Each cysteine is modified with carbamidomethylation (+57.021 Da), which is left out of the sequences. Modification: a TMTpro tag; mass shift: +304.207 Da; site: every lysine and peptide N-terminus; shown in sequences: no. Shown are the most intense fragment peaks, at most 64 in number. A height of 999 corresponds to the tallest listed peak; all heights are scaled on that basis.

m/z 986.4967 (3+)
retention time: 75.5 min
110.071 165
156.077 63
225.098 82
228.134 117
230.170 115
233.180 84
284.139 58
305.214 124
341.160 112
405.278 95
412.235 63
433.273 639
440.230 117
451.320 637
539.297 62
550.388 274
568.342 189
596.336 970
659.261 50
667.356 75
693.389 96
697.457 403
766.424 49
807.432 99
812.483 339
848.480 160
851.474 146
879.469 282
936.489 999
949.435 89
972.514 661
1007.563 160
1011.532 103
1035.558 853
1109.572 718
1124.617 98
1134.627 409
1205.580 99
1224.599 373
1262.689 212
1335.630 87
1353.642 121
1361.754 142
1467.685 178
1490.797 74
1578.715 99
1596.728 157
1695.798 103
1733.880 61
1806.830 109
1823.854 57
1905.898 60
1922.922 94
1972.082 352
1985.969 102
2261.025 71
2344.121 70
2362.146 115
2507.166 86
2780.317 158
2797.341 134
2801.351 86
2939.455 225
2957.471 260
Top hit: QYPWGVVQVENEN[Deamidated]HCDFVK (prob. 0.99)
Elemental formula: C121[13C]14H199N29[15N]4O39S; Calculated mass: 2956.4675 Da; Precursor mass error: +0.3 ppm; Intensity explained: 84%; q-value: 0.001; Observed mass: 2956.468 Da; Residues whose order the peaks leave open: none
Assignments:
- 451.320: y1
- 550.388: y2
- 697.457: y3
- 812.483: y4
- 972.514: y5
- 1109.572: y6
- 1224.599: y7
- 1353.642: y8
- 1467.685: y9
- 1596.728: y10
- 1695.798: y11
- 1823.854: y12
- 1922.922: y13
- 2362.146: y17
- 433.273: b1
- 596.336: b2
- 693.389: b3
- 879.469: b4
- 936.489: b5
- 1035.558: b6
- 1134.627: b7
- 1262.689: b8
- 1361.754: b9
- 1490.797: b10
- 1733.880: b12
- 1985.969: b14
- 2261.025: b16
- 2507.166: b18
- 1335.630: y8-H2O
- 1578.715: y10-H2O
- 1806.830: y12-NH3
- 1905.898: y13-NH3
- 2344.121: y17-H2O
- 405.278: a1
- 568.342: a2
- 851.474: a4
- 1007.563: a6
- 2957.471: parent
- 228.134: int VQ
- 284.139: int PW
- 341.160: int PWG
- 440.230: int PWGV
- 539.297: int PWGVV
- 667.356: int PWGVVQ
- 110.071: Imm-H
- 305.214: whole tag

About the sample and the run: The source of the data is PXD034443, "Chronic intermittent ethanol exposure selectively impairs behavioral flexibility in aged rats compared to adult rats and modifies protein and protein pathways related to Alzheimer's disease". The origin of the sample is Rattus norvegicus. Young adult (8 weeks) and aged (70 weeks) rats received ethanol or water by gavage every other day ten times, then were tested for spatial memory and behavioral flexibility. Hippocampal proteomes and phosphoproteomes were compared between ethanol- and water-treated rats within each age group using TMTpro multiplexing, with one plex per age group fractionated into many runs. The sample: material: hippocampus; time: aged (70 weeks old at start); tmt mix: ethanol gavage and water gavage rats; fraction: 24. The protein sample was treated with trypsin for digestion. Mass spectrometer used: Q Exactive HF.